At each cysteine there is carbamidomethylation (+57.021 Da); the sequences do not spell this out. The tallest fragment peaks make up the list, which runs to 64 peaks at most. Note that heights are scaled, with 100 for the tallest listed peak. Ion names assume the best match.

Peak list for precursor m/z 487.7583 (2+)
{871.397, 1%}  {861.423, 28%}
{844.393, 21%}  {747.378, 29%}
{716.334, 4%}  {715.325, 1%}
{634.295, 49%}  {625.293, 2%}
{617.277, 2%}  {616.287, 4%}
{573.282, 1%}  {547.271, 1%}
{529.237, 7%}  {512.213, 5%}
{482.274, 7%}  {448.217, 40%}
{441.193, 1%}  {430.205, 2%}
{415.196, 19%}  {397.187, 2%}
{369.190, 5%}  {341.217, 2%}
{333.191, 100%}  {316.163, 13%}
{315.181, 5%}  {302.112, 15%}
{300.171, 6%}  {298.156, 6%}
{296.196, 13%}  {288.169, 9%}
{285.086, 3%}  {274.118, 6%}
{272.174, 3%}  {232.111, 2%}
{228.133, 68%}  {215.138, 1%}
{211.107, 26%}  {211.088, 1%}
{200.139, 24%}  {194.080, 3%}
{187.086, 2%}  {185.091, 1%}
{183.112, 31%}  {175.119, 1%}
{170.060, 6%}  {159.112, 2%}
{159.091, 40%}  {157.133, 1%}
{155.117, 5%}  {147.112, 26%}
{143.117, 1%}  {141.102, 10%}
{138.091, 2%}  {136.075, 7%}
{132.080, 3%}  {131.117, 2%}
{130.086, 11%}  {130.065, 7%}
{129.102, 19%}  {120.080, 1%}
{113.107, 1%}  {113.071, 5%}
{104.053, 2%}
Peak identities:
- 147.11: y1
- 333.19: y2
- 448.22: y3
- 634.30: y4
- 747.38: y5
- 861.42: y6
- 228.13: b2
- 341.22: b3
- 129.10: y1-H2O
- 130.09: y1-NH3
- 315.18: y2-H2O
- 316.16: y2-NH3
- 430.21: y3-H2O
- 616.29: y4-H2O
- 844.39: y6-NH3
- 211.11: b2-NH3
- 625.29: b5-NH3
- 200.14: a2
- 272.17: int(IW-CO)
- 274.12: int(WD-CO)
- 300.17: int(IW)
- 302.11: int(WD)
- 415.20: int(IWD)
- 529.24: int(NIWD)
- 159.09: immonium W
Plausible peptides: {"LNIWDWK": "very high"}
Modified residues: none
Monoisotopic mass: 973.5022 Da
Mass error: -0.1 ppm
Intensity explained: 78%
Backbone bonds with an ion: 6 of 6
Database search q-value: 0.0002
Source protein: Pre-mRNA-processing factor 17 (CDC40, O60508)
Position in protein: 532-538
Protein's organism: Homo sapiens
Neutral mass: 973.502 Da
Residues the ladder does not order: none

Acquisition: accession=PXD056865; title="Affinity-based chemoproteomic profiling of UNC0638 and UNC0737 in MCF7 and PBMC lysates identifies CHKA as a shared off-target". Material from Homo sapiens was analysed. Sample conditions: strain: peripheral blood mononuclear cells; material: whole cell lysate; extract: affinity pull-down on immobilised UNC0965 (biotinylated UNC0638). Proteins were subjected to digestion with trypsin. These spectra were measured on Q Exactive. These are deconvoluted peaks, so an ion of higher charge, the precursor included, can appear at its 1+ m/z.